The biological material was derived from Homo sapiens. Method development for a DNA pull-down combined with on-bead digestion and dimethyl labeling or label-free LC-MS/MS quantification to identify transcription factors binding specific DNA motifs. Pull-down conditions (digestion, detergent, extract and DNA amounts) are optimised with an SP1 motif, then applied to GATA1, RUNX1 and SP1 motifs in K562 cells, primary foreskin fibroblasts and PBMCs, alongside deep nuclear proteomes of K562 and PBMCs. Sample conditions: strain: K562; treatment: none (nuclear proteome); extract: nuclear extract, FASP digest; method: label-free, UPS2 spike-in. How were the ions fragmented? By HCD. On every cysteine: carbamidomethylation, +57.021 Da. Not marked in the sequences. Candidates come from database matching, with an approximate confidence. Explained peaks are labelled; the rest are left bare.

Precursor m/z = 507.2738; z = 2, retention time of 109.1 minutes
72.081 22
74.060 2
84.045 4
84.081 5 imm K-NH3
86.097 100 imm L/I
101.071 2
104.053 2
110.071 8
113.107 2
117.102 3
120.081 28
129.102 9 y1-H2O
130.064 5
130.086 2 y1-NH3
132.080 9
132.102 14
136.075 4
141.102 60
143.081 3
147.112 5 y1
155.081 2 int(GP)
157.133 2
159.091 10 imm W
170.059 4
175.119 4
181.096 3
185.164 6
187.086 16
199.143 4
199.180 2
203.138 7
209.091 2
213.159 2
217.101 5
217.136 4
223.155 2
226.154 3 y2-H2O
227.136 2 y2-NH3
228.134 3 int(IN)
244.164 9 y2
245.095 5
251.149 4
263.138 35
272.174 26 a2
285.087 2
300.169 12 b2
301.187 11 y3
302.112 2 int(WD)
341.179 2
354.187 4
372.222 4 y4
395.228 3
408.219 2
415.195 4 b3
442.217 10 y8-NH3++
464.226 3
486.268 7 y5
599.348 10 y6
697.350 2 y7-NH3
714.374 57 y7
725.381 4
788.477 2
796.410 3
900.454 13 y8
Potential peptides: {"LWDINAGPK": 0.99}
PTMs: none | Chemical formula: C47H72N12O13 | Theoretical neutral mass: 1012.5342 Da | Explained intensity: 50% | Bond coverage: 8 of 8 | Organism: Homo sapiens | Observed mass: 1012.533 Da | Order taken from the database: none